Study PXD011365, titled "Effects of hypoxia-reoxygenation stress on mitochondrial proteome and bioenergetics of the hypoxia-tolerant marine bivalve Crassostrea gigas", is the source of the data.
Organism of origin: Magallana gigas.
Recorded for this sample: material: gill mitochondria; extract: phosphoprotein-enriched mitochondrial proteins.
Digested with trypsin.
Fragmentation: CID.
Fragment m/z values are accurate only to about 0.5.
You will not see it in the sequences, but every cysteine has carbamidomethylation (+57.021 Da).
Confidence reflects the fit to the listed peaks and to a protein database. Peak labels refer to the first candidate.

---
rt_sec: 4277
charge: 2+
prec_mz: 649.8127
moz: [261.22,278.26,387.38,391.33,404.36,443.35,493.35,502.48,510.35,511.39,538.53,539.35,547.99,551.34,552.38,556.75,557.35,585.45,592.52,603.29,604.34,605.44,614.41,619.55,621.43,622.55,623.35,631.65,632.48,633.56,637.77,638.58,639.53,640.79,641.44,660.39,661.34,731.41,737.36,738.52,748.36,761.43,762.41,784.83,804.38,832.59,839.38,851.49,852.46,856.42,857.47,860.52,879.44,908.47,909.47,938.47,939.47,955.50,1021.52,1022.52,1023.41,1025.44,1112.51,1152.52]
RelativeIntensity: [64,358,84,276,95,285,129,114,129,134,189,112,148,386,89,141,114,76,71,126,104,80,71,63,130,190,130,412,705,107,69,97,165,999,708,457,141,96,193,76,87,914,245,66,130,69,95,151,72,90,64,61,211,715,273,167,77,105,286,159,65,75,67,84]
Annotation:
443.35	y4
603.29	y5
660.39	y6
761.43	y7
908.47	y8
1021.52	y9
511.39	y9++
278.26	b2
391.33	b3
538.53	b4
639.53	b5
856.42	b7
1152.52	b10
585.45	y5-H2O
261.22	b2-NH3
621.43	b5-H2O
839.38	b7-NH3
510.35	a4
640.79	precursor-H2O++
661.34	y6 13C
762.41	y7 13C
857.47	b7 13C
909.47	y8 13C
1022.52	y9 13C
Candidate: YNLFTGCPQAK - firm, 99%
Mods: only the fixed ones
Calculated mass: 1297.6125 Da
Precursor mass error: -1.3 ppm
Explained intensity: 52%
Bond coverage: 7 of 10